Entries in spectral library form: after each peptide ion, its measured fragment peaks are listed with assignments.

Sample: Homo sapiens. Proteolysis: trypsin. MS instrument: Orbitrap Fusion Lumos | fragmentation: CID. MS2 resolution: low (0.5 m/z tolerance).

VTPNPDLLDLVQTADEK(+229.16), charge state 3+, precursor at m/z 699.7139
376.30,36% [y1]
452.17,19%
460.84,24%
467.76,10%
505.31,20% [y2]
508.21,12%
510.26,11%
526.71,11%
534.18,10%
540.42,9%
550.22,12%
566.85,22% [y8^2]
575.97,16%
582.14,13%
584.46,20%
585.33,13%
586.74,10%
589.25,18% [b11^2]
602.18,14%
603.79,15%
615.31,15%
616.73,12%
620.42,87% [y3]
621.40,23% [y3+i]
624.34,66% [b6 or y9^2]
625.18,11%
627.10,84%
630.43,10%
643.97,11%
650.37,10%
651.36,12%
655.56,10%
672.27,17%
678.57,13%
681.02,47% [y10^2]
682.15,16%
683.02,10%
684.00,22%
688.18,29%
689.07,11%
690.82,25%
691.58,12%
730.48,100% [b14-18^2]
731.34,10%
737.39,23% [b7]
739.55,17% [b14^2]
743.40,13%
749.92,12%
769.44,10%
792.52,14% [y5]
796.92,17% [b15^2]
826.45,12%
843.54,19% [y13^2]
850.41,48% [b8]
851.40,15% [b8+i]
861.59,25% [b16^2]
878.29,10%
929.48,29%
933.26,10%
935.27,9%
940.22,14%
949.06,14% [y15^2]
1078.68,20% [b10]
1177.71,15% [b11]
How sure: firm, 99%

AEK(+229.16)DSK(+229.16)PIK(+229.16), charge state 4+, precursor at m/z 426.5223
173.05,7% [a2]
201.11,11% [b2]
230.13,8%
249.13,7%
277.19,9%
279.71,14% [b3^2]
293.80,100% [y3^2]
330.31,7%
337.28,12% [b4^2]
343.39,6%
351.91,6%
358.07,8%
361.26,11%
363.88,7%
365.93,5%
367.24,40%
372.39,5%
373.34,65% [b6^3]
376.28,42% [y1]
377.29,11% [y1+i]
381.11,16%
382.55,5%
386.20,6%
393.06,6%
393.81,5%
395.32,7%
396.35,6%
399.45,7%
402.31,7%
403.79,7%
405.23,23%
406.08,13%
408.90,25%
410.23,7%
411.05,6%
411.99,8%
414.20,6%
417.46,28%
420.61,35%
421.87,13%
443.28,11%
445.32,5%
450.21,9%
459.40,11%
472.42,33% [y4^2]
473.31,10%
489.35,10% [y2]
490.24,6%
494.89,5%
495.67,8%
501.84,53% [y7^3]
505.22,8%
516.02,30% [y5^2]
524.17,10%
534.03,5%
550.55,13%
558.59,6%
559.33,81% [b6^2]
559.97,56%
561.15,7%
573.44,17% [y6^2]
576.41,20%
586.40,56% [y3]
587.42,18% [y3+i]
How sure: firm, 99%

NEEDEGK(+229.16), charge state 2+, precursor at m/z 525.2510
216.08,6% [a2]
226.06,8% [b2-18]
227.04,5%
244.09,25% [b2]
244.96,6%
355.96,5%
373.11,29% [b3]
374.18,7% [b3+i]
376.21,27% [y1]
377.17,12%
391.17,9%
392.21,59%
405.18,6%
406.18,22%
407.10,6%
409.25,5%
410.18,18%
425.19,25%
432.06,5%
433.25,92% [y2]
434.17,10% [y2+i]
459.28,6%
460.14,6% [a4]
461.18,32%
462.45,5%
463.31,6%
468.35,7%
470.01,8% [b4-18]
472.48,14%
473.10,9%
473.84,17%
485.27,4%
488.09,18% [b4]
489.11,8%
492.32,34%
493.55,6%
495.05,6%
497.10,5%
498.61,7%
499.47,8%
503.01,6%
507.28,100%
508.25,18%
509.03,6%
509.78,6%
516.36,72% [parent-18^2]
517.33,8%
519.00,8%
562.34,25% [y3]
563.21,5% [y3+i]
569.84,5%
599.06,7% [b5-18]
600.21,7% [b5-17]
603.77,8%
617.14,34% [b5]
618.19,10% [b5+i]
637.52,13%
649.25,5%
674.18,6% [b6]
677.35,39% [y4]
678.42,11% [y4+i]
788.34,9% [y5-18]
806.35,51% [y5]
807.27,10% [y5+i]
How sure: firm, 99%

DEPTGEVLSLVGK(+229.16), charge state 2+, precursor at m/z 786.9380
376.31,35% [y1]
433.31,100% [y2]
532.39,80% [y3]
604.23,9%
621.17,12%
629.26,8% [b6]
636.35,12%
645.50,26% [y4]
655.97,8%
664.99,69% [y11^2]
665.99,13%
714.29,11%
728.35,16% [b7]
731.64,29%
732.52,49% [y5]
740.18,19%
745.26,11%
748.70,9%
755.04,8%
760.11,28%
763.28,25%
766.49,12%
768.38,9%
769.33,13%
770.21,11%
771.63,9%
772.38,11%
778.00,18% [parent-18^2]
836.34,9%
841.35,21% [b8]
845.51,34% [y6]
891.28,11%
894.65,15%
897.52,10%
898.25,14%
899.30,10%
900.60,12%
901.64,38%
910.52,18% [b9-18]
911.50,14%
914.47,20%
926.67,20% [y7-18]
928.63,24%
944.43,23%
945.64,8%
949.04,9%
961.86,8%
979.16,9%
984.36,9%
987.07,11%
990.17,10%
997.15,13%
1005.42,10%
1014.81,13%
1018.54,9%
1023.60,29% [b10-18]
1041.54,49% [b10]
1042.69,13% [b10+i]
1119.07,14%
1122.65,18% [b11-18]
1130.78,9% [y9]
1140.61,76% [b11]
1141.50,23% [b11+i]
1197.66,22% [b12]
How sure: firm, 99%

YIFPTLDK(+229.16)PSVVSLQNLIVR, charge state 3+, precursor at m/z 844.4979
249.16,3% [a2]
277.13,4% [b2]
379.15,3%
387.35,2% [y3]
424.17,2% [b3]
427.25,2%
466.41,4%
590.29,3%
595.45,5%
604.50,9% [b8^2]
657.46,2%
662.97,6% [y12^2]
697.42,3%
698.08,2%
703.54,54% [y17^3]
742.48,5% [y6]
743.37,3% [y6+i]
745.77,3%
746.68,7%
752.63,100% [y18^3]
784.54,4%
786.49,2%
792.71,2%
793.76,2%
795.26,5%
800.65,2%
804.99,2%
806.04,3%
810.25,2%
829.85,2%
832.75,4%
855.72,2%
893.84,2%
895.57,2% [b14^2]
899.22,17% [y14^2]
908.25,2%
918.28,2%
928.76,3%
931.57,2%
940.48,2%
942.59,9% [y8]
943.60,3% [y8+i]
944.94,2%
950.48,2%
955.77,6% [y15^2]
982.28,2%
987.55,2%
1006.35,4% [y16^2]
1036.09,2%
1041.67,7% [y9]
1042.69,2% [y9+i]
1045.75,3%
1054.90,87% [y17^2]
1056.18,2%
1119.41,3%
1128.40,36% [y18^2]
1129.46,2%
1130.26,3%
1140.97,2%
1179.59,4%
1207.81,7% [b8]
1227.73,2% [y11]
1324.90,17% [y12]
1325.84,6% [y12+i]
How sure: firm, 99%